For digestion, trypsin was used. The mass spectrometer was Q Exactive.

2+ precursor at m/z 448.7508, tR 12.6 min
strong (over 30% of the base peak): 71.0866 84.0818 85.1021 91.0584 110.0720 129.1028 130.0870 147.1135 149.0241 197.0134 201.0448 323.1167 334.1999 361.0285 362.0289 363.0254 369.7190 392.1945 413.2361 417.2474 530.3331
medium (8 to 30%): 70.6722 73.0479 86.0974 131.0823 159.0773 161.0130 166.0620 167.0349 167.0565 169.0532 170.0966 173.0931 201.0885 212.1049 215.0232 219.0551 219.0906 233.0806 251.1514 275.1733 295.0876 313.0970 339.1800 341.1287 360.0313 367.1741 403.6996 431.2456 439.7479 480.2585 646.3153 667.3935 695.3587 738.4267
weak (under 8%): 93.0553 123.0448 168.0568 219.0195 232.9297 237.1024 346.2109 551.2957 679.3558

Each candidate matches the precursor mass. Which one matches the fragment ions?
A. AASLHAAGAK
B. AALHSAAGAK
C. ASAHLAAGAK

C: ASAHLAAGAK. A count of matched b and y ions gives 10 for A, 8 for B and 15 for C.

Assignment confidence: 99%
Fragment ions: y(7)++ 334.20; y(6) 530.33; y(9)++ 413.24; y(1)-H2O 129.10; imm. H 110.07; y(1) 147.11; y(8)++ 369.72; y(5) 417.25; y(1)-NH3 130.09; imm. K-NH3 84.08; y(7) 667.39; b(5) 480.26; a(2) 131.08; b(2) 159.08; a(4) 339.18; parent-H2O++ 439.75; b(3)-H2O 212.10; imm. L/I 86.10; b(4) 367.17; y(3) 275.17; y(8) 738.43; y(4) 346.21; b(8) 679.36; b(6) 551.30